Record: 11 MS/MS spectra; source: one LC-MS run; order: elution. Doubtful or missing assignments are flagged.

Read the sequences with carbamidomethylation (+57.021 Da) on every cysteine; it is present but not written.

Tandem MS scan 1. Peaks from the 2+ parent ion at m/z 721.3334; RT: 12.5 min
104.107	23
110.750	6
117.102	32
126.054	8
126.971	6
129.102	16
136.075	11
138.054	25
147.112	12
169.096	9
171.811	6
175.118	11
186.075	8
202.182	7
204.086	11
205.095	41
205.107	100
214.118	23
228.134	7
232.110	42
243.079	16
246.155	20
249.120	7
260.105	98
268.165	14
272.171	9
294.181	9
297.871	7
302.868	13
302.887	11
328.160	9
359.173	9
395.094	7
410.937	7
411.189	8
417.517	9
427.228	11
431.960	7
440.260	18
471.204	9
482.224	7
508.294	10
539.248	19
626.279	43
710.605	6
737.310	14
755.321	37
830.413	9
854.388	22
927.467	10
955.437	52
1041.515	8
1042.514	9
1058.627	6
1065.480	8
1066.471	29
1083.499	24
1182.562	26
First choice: VCVQTVESGAM[+31.9898]TK [strong, 90%]
PTMs: dioxidation on M11 | Precursor mass error: -4.6 ppm | Bonds covered: 10 of 12 | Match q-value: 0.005 | From protein: Isocitrate dehydrogenase [NADP], mitochondrial (Idh2, P54071)
Annotated peaks: b2+ at 260.105, y9+ at 955.437, y6+ at 626.279, a2+ at 232.110, y7+ at 755.321, y10-NH3+ at 1066.471, y11+ at 1182.562, y10+ at 1083.499, y8+ at 854.388, y5+ at 539.248, y1-H2O+ at 129.102, y7-H2O+ at 737.310, y1+ at 147.112, b3+ at 359.173, y10-H2O+ at 1065.480, y3+ at 411.189, int. VQ at 228.134, y4+ at 482.224

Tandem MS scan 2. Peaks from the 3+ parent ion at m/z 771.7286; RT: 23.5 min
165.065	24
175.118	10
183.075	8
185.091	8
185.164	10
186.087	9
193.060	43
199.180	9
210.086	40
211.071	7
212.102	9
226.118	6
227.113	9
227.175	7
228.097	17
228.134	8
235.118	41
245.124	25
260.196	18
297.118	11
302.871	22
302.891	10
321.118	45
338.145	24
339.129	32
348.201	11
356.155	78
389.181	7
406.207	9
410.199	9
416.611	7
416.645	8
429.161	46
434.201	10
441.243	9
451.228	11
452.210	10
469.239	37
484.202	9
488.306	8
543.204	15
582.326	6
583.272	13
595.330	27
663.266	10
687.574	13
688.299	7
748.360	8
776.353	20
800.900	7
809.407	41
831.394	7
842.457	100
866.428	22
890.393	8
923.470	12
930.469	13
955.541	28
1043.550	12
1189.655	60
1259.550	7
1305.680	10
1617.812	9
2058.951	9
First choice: [+42.0106]-QGQIINPSEDPHLPQEEVLK [weak, 60%]
Annotated peaks: y7+ at 842.457, b3+ at 356.155, y10+ at 1189.655, int. PSED at 429.161, y14++ at 809.407, int. PH at 235.118, b2-H2O+ at 210.086, b4+ at 469.239, b3-NH3+ at 339.129, y8+ at 955.541, y10++ at 595.330, b3-H2O+ at 338.145, y15++ at 866.428, y2+ at 260.196, b2+ at 228.097, int. PQEEV at 583.272, y18++ at 1043.550, b4-H2O+ at 451.228, int. PHL at 348.201, int. PSEDPH at 663.266, b4-NH3+ at 452.210, int. PQEE at 484.202, int. NP at 212.102, int. II-CO at 199.180, y14+ at 1617.812, a4+ at 441.243, int. GQ at 186.087, y4+ at 488.306, int. IN at 228.134, int. PS at 185.091, b2-NH3+ at 211.071, int. II at 227.175, y14-NH3++ at 800.900, b5+ at 582.326, int. PQ at 226.118

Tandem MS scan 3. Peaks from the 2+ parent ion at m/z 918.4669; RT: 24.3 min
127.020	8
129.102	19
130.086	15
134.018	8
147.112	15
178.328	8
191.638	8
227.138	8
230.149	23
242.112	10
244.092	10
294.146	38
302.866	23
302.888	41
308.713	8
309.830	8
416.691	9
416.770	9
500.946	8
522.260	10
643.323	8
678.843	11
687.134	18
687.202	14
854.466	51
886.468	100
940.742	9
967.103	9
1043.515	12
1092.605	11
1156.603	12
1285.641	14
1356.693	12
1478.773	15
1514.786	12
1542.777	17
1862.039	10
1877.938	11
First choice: TIRPM[+15.9949]DIEAIEASVM[+15.9949]K [very weak, 35%]
Annotated peaks: prec-CH4SO++ at 886.468, y2+ at 294.146, y2-CH4SO+ at 230.149, y1-H2O+ at 129.102, b14+ at 1542.777, y1-NH3+ at 130.086, y1+ at 147.112, b14-CH4SO+ at 1478.773, b11+ at 1285.641, b9+ at 1043.515, b10+ at 1156.603, a14+ at 1514.786, b10-CH4SO+ at 1092.605, b12++ at 678.843, b9++ at 522.260, b11++ at 643.323

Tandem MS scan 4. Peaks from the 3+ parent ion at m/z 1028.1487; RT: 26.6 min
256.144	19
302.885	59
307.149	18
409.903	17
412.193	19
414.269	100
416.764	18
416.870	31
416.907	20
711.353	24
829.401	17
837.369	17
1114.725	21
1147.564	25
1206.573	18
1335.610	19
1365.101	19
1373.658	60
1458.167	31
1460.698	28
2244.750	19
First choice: APWGCVGHGALYHSQSPEAFFAHCPGIK with an M+1 precursor [weak, 60%]
Annotated peaks: y4+ at 414.269, y12+ at 1373.658, y13+ at 1460.698, y10+ at 1147.564, y6+ at 711.353, b4+ at 412.193, y24++ at 1335.610, y15-H2O++ at 829.401

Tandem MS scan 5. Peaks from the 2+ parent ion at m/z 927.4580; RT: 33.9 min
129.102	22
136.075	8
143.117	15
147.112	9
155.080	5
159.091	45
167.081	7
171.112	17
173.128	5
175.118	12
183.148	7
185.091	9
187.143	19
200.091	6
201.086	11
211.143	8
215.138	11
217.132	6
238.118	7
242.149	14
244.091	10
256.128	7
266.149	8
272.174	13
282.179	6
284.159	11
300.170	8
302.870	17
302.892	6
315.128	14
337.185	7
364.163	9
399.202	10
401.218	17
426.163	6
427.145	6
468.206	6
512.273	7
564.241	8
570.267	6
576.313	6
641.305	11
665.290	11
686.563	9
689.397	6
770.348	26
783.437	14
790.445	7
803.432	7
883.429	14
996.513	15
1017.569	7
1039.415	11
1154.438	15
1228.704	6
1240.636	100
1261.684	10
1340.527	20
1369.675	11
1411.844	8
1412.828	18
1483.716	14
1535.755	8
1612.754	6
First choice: AVAENQ[+0.9840]PFLIEAMTYR [strong, 90%] / AVAEN[+0.9840]QPFLIEAMTYR [very weak, 5%]
PTMs: deamidation on Q6 | Precursor mass error: -0.8 ppm | Bonds covered: 11 of 15 | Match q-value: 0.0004 | From protein: 2-oxoisovalerate dehydrogenase subunit alpha, mitochondrial (Bckdha, P50136)
Annotated peaks (first sequence): y10+ at 1240.636, y6+ at 770.348, b2+ at 171.112, a2+ at 143.117, y8+ at 996.513, y7+ at 883.429, y12+ at 1483.716, b3+ at 242.149, int. AEN at 315.128, y1+ at 175.118, y11+ at 1369.675, y5+ at 641.305, immonium Y at 136.075, b5-NH3+ at 468.206, y4+ at 570.267, y13+ at 1612.754

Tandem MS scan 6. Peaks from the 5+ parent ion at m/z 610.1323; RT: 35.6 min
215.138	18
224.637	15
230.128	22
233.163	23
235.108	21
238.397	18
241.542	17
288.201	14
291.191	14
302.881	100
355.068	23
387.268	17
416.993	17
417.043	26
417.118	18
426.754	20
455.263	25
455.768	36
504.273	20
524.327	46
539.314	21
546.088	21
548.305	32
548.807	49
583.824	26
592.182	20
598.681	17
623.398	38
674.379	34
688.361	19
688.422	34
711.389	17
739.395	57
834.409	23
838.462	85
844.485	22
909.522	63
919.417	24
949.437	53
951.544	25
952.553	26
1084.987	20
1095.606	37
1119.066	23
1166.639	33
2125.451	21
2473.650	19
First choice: IPLSQAEVIQEGSDVTLVAWGTQVHVIR with an M+1 precursor [strong, 90%]
PTMs: none | Bonds covered: 12 of 27 | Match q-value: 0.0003 | From protein: 2-oxoisovalerate dehydrogenase subunit beta, mitochondrial (Bckdhb, Q6P3A8)
Annotated peaks: b8+ at 838.462, y8+ at 909.522, b7+ at 739.395, y9++ iso1 at 548.807, y4+ at 524.327, y5+ at 623.398, y9+ at 1095.606, y8++ iso1 at 455.768, y10+ at 1166.639, y9++ at 548.305, b9+ iso1 at 952.553, y10++ at 583.824, y8++ at 455.263, b9+ at 951.544, b5+ at 539.314, y7++ at 426.754, y3+ at 387.268, y2+ at 288.201

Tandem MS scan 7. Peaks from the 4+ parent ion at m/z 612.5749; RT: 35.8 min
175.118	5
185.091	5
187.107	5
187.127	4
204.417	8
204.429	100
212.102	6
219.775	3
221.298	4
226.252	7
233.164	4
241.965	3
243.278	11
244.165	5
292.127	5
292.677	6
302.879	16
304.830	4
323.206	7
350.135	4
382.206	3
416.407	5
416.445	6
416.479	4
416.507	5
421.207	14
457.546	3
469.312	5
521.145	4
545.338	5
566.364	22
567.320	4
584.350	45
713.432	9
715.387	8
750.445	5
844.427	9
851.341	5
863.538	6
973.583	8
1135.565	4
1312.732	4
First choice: LKPNPSLLFSDVYQEMPAQLR with an M+1 precursor [strong, 90%]
PTMs: none | Bonds covered: 5 of 20 | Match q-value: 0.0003 | From protein: 2-oxoisovalerate dehydrogenase subunit alpha, mitochondrial (Bckdha, P50136)
Annotated peaks: y5+ at 584.350, y7+ at 844.427, y6+ at 715.387, y5++ at 292.677, y1+ at 175.118, b7+ at 750.445, y5-NH3+ at 567.320, int. FSD at 350.135

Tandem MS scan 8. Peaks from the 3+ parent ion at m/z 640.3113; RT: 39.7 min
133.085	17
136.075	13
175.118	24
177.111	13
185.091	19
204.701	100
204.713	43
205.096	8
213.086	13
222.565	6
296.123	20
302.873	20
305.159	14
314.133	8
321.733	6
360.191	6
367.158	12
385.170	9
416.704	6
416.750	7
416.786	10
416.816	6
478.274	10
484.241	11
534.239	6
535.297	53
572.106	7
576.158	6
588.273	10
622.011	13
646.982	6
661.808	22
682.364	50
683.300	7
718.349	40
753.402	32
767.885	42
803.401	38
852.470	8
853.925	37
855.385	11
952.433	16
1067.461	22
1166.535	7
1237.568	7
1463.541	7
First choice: DPTAVIFGEDVAFGGVFR + a sodium ion in place of a proton (+21.982 Da) (site open) [strong, 90%]
From protein: 2-oxoisovalerate dehydrogenase subunit beta, mitochondrial (Bckdhb, Q6P3A8)
Annotated peaks: y5+ at 535.297, y6+ at 682.364, y14++ at 767.885, y13++ at 718.349, y15++ at 803.401, y16++ at 853.925, y7+ at 753.402, y1+ at 175.118, b10+ at 1067.461, y12++ at 661.808, b3-H2O+ at 296.123, a2+ at 185.091, b9+ at 952.433, y2-NH3+ at 305.159, b2+ at 213.086, b4-H2O+ at 367.158, b5+ at 484.241, y4+ at 478.274, y11++ at 588.273, b4+ at 385.170, b3+ at 314.133, int. FG at 205.096, y8+ at 852.470, b11+ at 1166.535, b12+ at 1237.568

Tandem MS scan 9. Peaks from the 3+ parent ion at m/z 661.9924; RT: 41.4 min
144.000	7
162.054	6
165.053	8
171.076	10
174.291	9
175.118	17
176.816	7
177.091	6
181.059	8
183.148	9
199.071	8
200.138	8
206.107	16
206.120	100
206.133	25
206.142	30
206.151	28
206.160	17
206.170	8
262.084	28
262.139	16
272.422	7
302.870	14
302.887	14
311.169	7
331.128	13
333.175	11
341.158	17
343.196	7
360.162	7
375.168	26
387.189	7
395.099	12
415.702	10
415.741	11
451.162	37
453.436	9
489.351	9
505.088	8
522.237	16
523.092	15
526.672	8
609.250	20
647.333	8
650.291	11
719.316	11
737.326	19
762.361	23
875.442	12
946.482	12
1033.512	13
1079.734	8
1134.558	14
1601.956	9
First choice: M[+15.9949]NLFQSITSALDNSLAKD [very strong, 99%]
PTMs: oxidation on M1 | Precursor mass error: -3.3 ppm | Bonds covered: 13 of 17 | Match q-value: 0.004 | From protein: 2-oxoisovalerate dehydrogenase subunit beta, mitochondrial (Bckdhb, Q6P3A8)
Annotated peaks: b2+ at 262.084, b3+ at 375.168, y7+ at 762.361, b6+ at 737.326, y2+ at 262.139, b4+ at 522.237, y11+ at 1134.558, y10+ at 1033.512, y9+ at 946.482, y8+ at 875.442, b6-H2O+ at 719.316, y3+ at 333.175, b5+ at 650.291, y6+ at 647.333, b3-CH4SO+ at 311.169

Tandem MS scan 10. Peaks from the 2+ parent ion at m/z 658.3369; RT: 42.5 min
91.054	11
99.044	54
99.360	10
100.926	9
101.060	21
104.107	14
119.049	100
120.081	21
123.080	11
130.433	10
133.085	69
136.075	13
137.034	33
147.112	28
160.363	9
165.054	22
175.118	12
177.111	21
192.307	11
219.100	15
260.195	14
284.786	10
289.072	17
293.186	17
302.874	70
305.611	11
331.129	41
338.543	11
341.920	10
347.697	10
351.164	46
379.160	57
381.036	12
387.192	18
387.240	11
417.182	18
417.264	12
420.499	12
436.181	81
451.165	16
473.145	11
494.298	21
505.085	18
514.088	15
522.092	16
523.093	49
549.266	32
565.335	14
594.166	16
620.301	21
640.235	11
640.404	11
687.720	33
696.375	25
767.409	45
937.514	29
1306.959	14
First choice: GGELGLAMASFLK with a sodium ion in place of a proton (+21.982 Da) (unlocalised) [strong, 90%]
Annotated peaks: b5+ at 436.181, b4+ at 379.160, a4+ at 351.164, y7+ at 767.409, b6+ at 549.266, y9+ at 937.514, y1+ at 147.112, y6+ at 696.375, y4+ at 494.298, immonium F at 120.081, b7+ at 620.301, y5+ at 565.335, y2+ at 260.195

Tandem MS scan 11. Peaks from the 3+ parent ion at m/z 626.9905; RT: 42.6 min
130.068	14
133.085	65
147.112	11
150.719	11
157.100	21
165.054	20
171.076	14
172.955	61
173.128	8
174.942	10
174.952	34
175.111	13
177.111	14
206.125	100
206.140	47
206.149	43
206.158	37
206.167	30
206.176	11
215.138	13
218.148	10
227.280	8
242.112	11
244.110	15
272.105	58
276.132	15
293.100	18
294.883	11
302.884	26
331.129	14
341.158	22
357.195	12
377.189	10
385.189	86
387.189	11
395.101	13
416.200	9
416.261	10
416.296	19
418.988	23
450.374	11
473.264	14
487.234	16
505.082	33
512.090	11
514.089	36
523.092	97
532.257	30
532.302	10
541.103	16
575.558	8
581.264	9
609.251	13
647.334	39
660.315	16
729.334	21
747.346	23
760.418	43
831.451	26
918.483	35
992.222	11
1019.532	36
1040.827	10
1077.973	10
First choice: [+26.0157]-MNLFQSITSALDNSLAK [strong, 85%]
PTMs: an acetaldehyde adduct on the N-terminus | Precursor mass error: -3.2 ppm | Bonds covered: 13 of 16 | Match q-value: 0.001 | From protein: 2-oxoisovalerate dehydrogenase subunit beta, mitochondrial (Bckdhb, Q6P3A8)
Annotated peaks: b3+ at 385.189, b2+ at 272.105, y7+ at 760.418, y6+ at 647.334, y10+ at 1019.532, y9+ at 918.483, b4+ at 532.257, y8+ at 831.451, b6+ at 747.346, b6-H2O+ at 729.334, b5+ at 660.315, a2+ at 244.110, a1+ at 130.068, a3+ at 357.195, y1+ at 147.112, int. SALD at 387.189, y5+ at 532.302, y2+ at 218.148

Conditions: The sample was taken from Mus musculus. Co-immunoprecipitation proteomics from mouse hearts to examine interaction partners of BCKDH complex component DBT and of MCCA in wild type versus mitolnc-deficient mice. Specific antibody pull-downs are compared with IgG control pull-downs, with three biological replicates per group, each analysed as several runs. Recorded for this sample: genotype: wild type; treatment: anti-DBT antibody pull-down. Enzymatic digestion was performed using trypsin. MS instrument: Q Exactive | fragmentation: HCD.